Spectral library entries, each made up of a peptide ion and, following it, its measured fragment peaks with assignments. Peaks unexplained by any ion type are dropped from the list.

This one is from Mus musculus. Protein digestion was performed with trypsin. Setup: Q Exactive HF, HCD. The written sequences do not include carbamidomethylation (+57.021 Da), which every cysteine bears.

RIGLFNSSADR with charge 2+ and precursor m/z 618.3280
BEGIN PEAKS
86.097	38 "immonium L/I";
112.087	7 "immonium R-NH3";
120.081	15 "immonium F";
157.108	9 "y1-H2O+";
158.092	9 "y1-NH3+";
175.119	100 "y1+";
273.118	9 "y2-NH3+";
318.178	5 "internal-GLF";
344.154	6 "y3-NH3+";
375.202	6 "internal-LFN";
609.321	13 "prec-H2O++";
609.816	79 "prec-NH3++";
796.364	5 "y7+";
875.461	5 "b8+";
966.455	16 "y9+";
1044.507	7 "b10-NH3+";
1061.539	41 "b10+";
1079.545	16 "y10+"
END PEAKS
Certainty: high, 99%

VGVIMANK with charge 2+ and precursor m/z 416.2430
BEGIN PEAKS
72.081	100 "immonium V";
84.081	20 "immonium K-NH3";
86.097	35 "immonium L/I";
87.056	3 "immonium N";
129.102	30 "a2+";
130.086	5 "y1-NH3+";
147.113	14 "y1+";
157.097	10 "b2+";
256.167	7 "b3+";
261.157	8 "y2+";
270.182	5 "internal-GVI";
317.127	3 "internal-MAN";
332.192	12 "y3+";
463.234	15 "y4+";
576.316	11 "y5+";
675.386	3 "y6+";
732.407	8 "y7+"
END PEAKS
Certainty: high, 99%

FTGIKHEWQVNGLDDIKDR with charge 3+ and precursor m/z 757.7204
BEGIN PEAKS
159.091	18 "immonium W";
175.119	48 "y1+";
200.139	12 "internal-QV-CO";
221.128	30 "a2+";
228.134	9 "internal-QV";
249.123	15 "b2+";
288.134	21 "b3-H2O+";
418.238	13 "y3+";
500.260	11 "b8++";
523.266	9 "y9++";
530.302	15 "b5-NH3+";
531.327	33 "y4+";
555.775	9 "b9-NH3++";
564.285	31 "b9++";
613.818	11 "b10++";
646.354	32 "y5+";
666.364	13 "b6-H2O+";
721.357	9 "y12-NH3++";
752.045	16 "prec-NH3+++";
761.377	54 "y6+";
813.416	21 "b7+";
854.400	10 "y14-NH3++";
862.914	11 "y14++";
863.414	20 "y14++ isotope";
874.465	19 "y7+";
927.466	11 "b16++";
931.483	60 "y8+";
999.503	21 "b8+";
1012.013	10 "y17++";
1012.518	15 "y17++ isotope";
1028.502	23 "y9-NH3+";
1045.526	100 "y9+";
1127.567	19 "b9+";
1144.599	39 "y10+";
1226.623	10 "b10+";
1255.623	9 "y11-NH3+"
END PEAKS
Certainty: high, 99%

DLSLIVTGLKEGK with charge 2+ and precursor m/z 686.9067
BEGIN PEAKS
102.055	10 "immonium E";
129.102	64 "y1-H2O+";
130.086	9 "y1-NH3+";
147.113	11 "y1+";
201.123	74 "a2+";
204.134	14 "y2+";
229.118	44 "b2+";
298.140	62 "b3-H2O+";
314.208	10 "internal-LSL";
315.169	8 "y3-H2O+";
316.150	49 "b3+";
333.176	8 "y3+";
411.224	63 "b4-H2O+";
429.235	30 "b4+";
461.271	16 "y4+";
472.792	7 "y9++";
542.317	12 "b5+";
572.851	14 "y11++";
631.379	31 "y6+";
732.426	66 "y7+";
831.493	100 "y8+";
944.580	62 "y9+";
1144.693	16 "y11+"
END PEAKS
Certainty: high, 99%

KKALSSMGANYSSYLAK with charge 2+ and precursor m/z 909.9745
BEGIN PEAKS
129.102	100 "y1-H2O+";
130.086	23 "y1-NH3+";
136.076	19 "immonium Y";
147.113	34 "y1+";
200.140	17 "y2-H2O+";
218.150	63 "y2+";
257.197	30 "b2+";
331.234	50 "y3+";
441.318	32 "b4+";
528.353	17 "b5+";
581.329	14 "y5+";
615.391	14 "b6+";
668.369	21 "y6+";
746.425	25 "b7+";
831.436	20 "y7+";
837.415	19 "y16-NH3++";
845.929	20 "y16++";
874.481	16 "b9+";
900.963	17 "prec-H2O++";
901.467	35 "prec-NH3++";
945.468	23 "y8+";
1073.525	65 "y10+";
1204.567	30 "y11+";
1291.601	54 "y12+";
1378.631	75 "y13+";
1491.712	27 "y14+";
1492.709	30 "y14+ isotope";
1562.748	66 "y15+"
END PEAKS
Certainty: high, 99%